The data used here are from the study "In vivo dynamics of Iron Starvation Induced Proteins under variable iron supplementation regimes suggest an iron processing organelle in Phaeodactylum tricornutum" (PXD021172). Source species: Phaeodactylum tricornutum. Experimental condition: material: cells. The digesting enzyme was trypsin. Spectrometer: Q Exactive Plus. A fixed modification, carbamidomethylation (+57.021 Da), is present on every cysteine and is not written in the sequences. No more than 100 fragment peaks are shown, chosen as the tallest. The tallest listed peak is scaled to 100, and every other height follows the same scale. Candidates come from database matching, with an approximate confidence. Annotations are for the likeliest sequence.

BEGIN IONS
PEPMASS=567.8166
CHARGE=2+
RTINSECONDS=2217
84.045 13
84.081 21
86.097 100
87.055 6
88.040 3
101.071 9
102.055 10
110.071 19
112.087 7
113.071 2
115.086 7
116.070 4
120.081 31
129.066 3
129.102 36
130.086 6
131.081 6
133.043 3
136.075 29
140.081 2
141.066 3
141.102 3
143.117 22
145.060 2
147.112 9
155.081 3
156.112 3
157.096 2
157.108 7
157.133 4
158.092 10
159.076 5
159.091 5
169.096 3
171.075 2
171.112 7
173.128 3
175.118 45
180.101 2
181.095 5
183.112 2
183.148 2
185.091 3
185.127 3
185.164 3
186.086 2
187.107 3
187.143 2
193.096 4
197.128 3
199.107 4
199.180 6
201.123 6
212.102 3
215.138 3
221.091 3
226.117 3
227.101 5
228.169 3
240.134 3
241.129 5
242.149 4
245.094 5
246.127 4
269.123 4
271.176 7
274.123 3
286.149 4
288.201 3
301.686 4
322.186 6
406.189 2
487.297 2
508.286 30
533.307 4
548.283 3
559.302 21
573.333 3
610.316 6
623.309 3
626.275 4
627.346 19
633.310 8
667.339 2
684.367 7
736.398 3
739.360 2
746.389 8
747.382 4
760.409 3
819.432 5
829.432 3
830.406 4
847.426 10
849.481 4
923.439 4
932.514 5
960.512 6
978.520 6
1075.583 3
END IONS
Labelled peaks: {"y1": 175.118, "y2": 288.201, "y4": 508.286, "y5": 623.309, "y6": 736.398, "y7": 849.481, "y8": 978.520, "b2": 286.149, "b5": 627.346, "b6": 684.367, "b7": 847.426, "b8": 960.512, "y1-H2O": 157.108, "y1-NH3": 158.092, "y2-NH3": 271.176, "b2-NH3": 269.123, "b5-NH3": 610.316, "b6-NH3": 667.339, "b7-NH3": 830.406, "a7": 819.432, "a8": 932.514, "precursor-NH3(2+)": 559.302, "internal-GY-CO": 193.096, "internal-GY": 221.091, "Imm-E-H2O": 84.045, "Imm-L/I": 86.097, "Imm-D": 88.040, "Imm-E": 102.055, "Imm-R-NH3": 112.087, "Imm-Y": 136.075}
Candidate: REILDGYLR
Reliability: 99%
PTMs: none
Formula: C50H83N15O15
Error: -0.6 ppm
Share of listed intensity explained: 50%
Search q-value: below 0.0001
Protein: Geranylgeranyl diphosphate reductase, chloroplastic (PTTT1_LOCUS1495, A0A8J9T4A5)
Position in protein: 31-39